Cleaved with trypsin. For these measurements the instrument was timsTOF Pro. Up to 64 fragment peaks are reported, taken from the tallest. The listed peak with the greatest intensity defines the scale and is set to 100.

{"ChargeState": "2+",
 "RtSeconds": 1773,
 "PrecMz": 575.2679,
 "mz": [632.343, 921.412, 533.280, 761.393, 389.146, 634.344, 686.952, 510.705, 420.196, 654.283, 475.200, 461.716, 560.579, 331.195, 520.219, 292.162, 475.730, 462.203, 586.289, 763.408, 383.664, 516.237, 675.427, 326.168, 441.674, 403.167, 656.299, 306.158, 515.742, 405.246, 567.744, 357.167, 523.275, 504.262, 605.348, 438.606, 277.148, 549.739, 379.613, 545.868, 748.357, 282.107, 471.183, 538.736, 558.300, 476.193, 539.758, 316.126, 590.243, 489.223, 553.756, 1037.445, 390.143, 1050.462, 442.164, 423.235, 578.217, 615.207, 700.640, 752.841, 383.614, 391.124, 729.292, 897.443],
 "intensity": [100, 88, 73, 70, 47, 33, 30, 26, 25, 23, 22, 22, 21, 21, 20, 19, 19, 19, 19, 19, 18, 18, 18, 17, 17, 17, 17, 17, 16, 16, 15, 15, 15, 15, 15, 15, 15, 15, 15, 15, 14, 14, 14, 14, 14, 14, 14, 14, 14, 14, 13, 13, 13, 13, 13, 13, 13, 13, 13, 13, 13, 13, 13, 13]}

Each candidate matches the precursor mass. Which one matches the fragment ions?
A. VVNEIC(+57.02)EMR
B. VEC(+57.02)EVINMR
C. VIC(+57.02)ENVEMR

Answer: B

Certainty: 0.99
What each peak is:
306.158	y2
389.146	b3
403.167	y3-NH3
420.196	y3
533.280	y4
632.343	y5
761.393	y6
921.412	y7
1050.462	y8